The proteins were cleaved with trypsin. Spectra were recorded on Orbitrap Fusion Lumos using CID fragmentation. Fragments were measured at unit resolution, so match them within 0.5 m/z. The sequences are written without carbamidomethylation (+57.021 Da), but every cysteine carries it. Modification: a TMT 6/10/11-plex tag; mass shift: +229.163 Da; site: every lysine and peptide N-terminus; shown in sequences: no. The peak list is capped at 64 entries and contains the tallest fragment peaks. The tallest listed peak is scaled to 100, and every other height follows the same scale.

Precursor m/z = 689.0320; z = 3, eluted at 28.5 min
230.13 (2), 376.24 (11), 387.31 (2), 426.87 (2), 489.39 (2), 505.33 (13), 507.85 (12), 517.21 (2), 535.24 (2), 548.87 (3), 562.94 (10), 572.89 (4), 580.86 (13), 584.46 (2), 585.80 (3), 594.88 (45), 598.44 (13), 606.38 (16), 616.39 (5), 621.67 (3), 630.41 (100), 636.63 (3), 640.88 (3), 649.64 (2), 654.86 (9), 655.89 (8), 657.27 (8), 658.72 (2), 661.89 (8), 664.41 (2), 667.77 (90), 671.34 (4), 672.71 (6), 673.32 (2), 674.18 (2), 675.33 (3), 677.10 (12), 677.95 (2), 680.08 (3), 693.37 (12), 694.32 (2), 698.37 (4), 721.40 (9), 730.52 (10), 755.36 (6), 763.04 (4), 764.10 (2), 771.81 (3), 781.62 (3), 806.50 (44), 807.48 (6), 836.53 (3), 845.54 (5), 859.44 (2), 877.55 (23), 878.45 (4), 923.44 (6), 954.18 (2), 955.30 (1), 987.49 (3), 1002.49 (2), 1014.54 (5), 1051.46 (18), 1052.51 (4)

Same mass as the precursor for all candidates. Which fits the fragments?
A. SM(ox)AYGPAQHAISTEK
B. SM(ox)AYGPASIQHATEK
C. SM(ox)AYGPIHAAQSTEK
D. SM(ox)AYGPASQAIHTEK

A, sequence SM(ox)AYGPAQHAISTEK. Matching the b and y ions to the spectrum gives 18 for A, 11 for B, 10 for C and 10 for D.

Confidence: 99%
Explained peaks:
376.24	y1+
505.33	y2+
606.38	y3+
693.37	y4+
806.50	y5+
877.55	y6+
1014.54	y7+
507.85	y7++
535.24	b3+
698.37	b4+
755.36	b5+
923.44	b7+
1051.46	b8+
594.88	b9++
630.41	b10++
730.52	b12++
845.54	b14++
562.94	y8-H2O++
598.44	y9-H2O++
721.40	b12-H2O++
694.32	y4+ isotope
807.48	y5+ isotope
878.45	y6+ isotope
1052.51	b8+ isotope